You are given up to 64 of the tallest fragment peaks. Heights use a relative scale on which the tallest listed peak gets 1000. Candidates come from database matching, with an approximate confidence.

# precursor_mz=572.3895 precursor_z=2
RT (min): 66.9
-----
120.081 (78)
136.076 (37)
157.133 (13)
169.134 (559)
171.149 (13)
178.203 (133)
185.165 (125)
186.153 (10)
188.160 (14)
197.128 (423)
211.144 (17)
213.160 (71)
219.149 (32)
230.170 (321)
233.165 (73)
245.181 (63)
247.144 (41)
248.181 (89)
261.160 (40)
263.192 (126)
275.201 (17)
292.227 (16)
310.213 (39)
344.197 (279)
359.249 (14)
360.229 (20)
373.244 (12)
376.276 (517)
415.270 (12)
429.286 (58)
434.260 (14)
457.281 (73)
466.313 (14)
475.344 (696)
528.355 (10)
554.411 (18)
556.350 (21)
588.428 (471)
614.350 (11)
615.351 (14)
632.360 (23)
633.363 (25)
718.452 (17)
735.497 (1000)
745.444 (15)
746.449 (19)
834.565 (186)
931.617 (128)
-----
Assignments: 376.276 [y1], 475.344 [y2], 588.428 [y3], 735.497 [y4], 834.565 [y5], 931.617 [y6], 466.313 [y6++], 213.160 [b2], 310.213 [b3], 556.350 [b5], 359.249 [y1-NH3], 185.165 [a2], 528.355 [a5], 169.134 [PV-CO internal], 197.128 [PV internal], 211.144 [LP internal], 219.149 [VF-CO internal], 233.165 [FL-CO internal], 247.144 [VF internal], 261.160 [FL internal], 344.197 [PVF internal], 360.229 [VFL internal], 457.281 [LPVF internal], 120.081 [immonium F], 230.170 [intact tag]
Match: VLPVFLVK[+229.1629]
Confidence: 99%
Other contenders: none
Modifications: a TMT 6/10/11-plex tag on K8 | Chemical formula: C55[13C]4H99N10[15N]O11 | Monoisotopic mass: 1142.7630 Da | Matched intensity: 87% | Precursor neutral mass: 1142.764 Da | Order not shown by the fragments: V1-L2

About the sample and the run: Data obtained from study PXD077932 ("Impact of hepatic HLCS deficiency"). The sample comes from Mus musculus. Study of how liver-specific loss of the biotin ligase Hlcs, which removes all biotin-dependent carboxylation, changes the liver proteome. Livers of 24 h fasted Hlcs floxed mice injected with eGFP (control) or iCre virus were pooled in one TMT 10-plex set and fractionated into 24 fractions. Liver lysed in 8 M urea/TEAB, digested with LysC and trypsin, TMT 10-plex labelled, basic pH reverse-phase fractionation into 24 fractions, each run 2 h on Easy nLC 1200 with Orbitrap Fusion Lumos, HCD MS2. Sample conditions: run type: fraction series; material: liver; genotype: Hlcs floxed; time: 24 h fasted; tmt mix: eGFP-injected control and iCre-injected Hlcs liver knockout; fraction: 24. Enzyme: trypsin. For these measurements the instrument was Orbitrap Fusion Lumos and fragmentation was done by HCD.